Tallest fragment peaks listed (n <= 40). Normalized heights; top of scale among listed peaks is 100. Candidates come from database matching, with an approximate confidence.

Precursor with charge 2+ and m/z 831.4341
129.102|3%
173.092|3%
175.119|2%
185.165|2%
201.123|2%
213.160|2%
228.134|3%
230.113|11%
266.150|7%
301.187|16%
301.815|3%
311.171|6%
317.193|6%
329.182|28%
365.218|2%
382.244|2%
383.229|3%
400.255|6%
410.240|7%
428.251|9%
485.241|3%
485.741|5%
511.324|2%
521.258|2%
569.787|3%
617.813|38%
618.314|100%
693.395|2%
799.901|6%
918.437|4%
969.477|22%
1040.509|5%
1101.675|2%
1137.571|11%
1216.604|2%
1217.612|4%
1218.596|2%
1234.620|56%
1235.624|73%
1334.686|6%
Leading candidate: TAGVVPPAPGPQASDAAR
Match confidence: 0.99
Explained intensity: 68%
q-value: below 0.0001
Source protein: Ysc84 actin-binding domain-containing protein (SMACR_08560, A0A8S9A4L9)
Position in protein: 619-636
Organism: Sordaria macrospora
Observed mass: 1660.854 Da
Ion assignments: {"173.092": "b2", "175.119": "y1", "228.134": "AGV internal", "230.113": "b3", "266.150": "PPA internal", "301.187": "a4", "311.171": "b4-H2O", "317.193": "y3", "329.182": "b4", "365.218": "VPPA internal", "400.255": "a5", "410.240": "b5-H2O", "428.251": "b5", "485.241": "y10++", "617.813": "y13++", "693.395": "b8", "969.477": "y10", "1040.509": "y11", "1137.571": "y12", "1216.604": "y13-H2O", "1234.620": "y13", "1235.624": "y13 13C"}

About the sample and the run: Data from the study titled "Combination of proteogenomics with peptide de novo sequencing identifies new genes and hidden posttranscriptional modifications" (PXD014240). Origin (species): Sordaria macrospora. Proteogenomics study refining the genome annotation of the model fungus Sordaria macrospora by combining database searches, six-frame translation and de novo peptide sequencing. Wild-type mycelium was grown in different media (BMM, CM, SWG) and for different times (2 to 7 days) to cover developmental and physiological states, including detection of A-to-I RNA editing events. Protease: trypsin.